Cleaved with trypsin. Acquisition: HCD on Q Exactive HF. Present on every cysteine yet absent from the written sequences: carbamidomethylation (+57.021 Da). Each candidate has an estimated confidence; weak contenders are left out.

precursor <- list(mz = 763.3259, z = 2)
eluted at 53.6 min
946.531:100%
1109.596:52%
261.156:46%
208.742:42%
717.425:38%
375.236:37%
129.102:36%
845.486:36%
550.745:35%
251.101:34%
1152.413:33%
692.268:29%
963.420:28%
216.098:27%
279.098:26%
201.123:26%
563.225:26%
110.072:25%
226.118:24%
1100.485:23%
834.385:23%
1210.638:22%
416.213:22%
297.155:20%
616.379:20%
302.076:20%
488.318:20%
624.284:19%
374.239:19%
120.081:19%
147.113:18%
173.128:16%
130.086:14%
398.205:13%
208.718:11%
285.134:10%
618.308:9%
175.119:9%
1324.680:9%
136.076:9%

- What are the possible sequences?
  DYFHETDEDINK
Est. probability: 0.99

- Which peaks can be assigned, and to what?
  147.113 (y1) | 261.156 (y2) | 374.239 (y3) | 618.308 (y5) | 834.385 (y7) | 963.420 (y8) | 1100.485 (y9) | 550.745 (y9^2) | 624.284 (y10^2) | 279.098 (b2) | 563.225 (b4) | 692.268 (b5) | 1152.413 (b9) | 129.102 (y1-H2O) | 130.086 (y1-NH3) | 251.101 (a2) | 285.134 (internal FH) | 110.072 (imm. H) | 120.081 (imm. F) | 136.076 (imm. Y)